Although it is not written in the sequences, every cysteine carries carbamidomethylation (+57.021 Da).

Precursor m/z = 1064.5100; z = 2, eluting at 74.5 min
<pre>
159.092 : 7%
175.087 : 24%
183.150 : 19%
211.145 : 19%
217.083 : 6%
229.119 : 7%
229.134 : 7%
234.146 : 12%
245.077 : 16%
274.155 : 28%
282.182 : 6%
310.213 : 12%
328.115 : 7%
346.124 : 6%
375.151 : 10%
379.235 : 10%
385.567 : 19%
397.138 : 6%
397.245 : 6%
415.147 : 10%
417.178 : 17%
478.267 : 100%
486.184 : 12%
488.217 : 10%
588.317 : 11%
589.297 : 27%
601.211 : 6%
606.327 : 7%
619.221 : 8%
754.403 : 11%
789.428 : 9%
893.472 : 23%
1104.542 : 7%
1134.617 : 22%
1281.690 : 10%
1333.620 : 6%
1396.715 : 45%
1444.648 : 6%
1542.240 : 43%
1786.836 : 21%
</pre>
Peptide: DETSADIDFAGLSSIQPFSK
Estimated confidence: firm
Close rivals: none close
Mods: none; Elemental formula: C93H142N22O35; Error: +2.2 ppm; Bonds covered: 10 of 19; Measured neutral mass: 2127.005 Da
What each peak is: 234.146 y2+; 478.267 y4+; 606.327 y5+; 893.472 y8+; 1134.617 y11+; 1281.690 y12+; 1396.715 y13+; 245.077 b2+; 346.124 b3+; 619.221 b6+; 588.317 y5-H2O+; 589.297 y5-NH3+; 328.115 b3-H2O+; 415.147 b4-H2O+; 486.184 b5-H2O+; 601.211 b6-H2O+; 217.083 a2+; 229.119 int. DI; 375.151 int. TSAD

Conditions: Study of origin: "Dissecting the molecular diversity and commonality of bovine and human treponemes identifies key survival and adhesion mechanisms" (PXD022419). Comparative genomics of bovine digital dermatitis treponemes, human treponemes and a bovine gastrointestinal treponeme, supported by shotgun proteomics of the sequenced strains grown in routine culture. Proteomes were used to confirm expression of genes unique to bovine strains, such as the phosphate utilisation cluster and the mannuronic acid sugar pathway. The peptides result from digestion with trypsin. Data were collected on Q Exactive.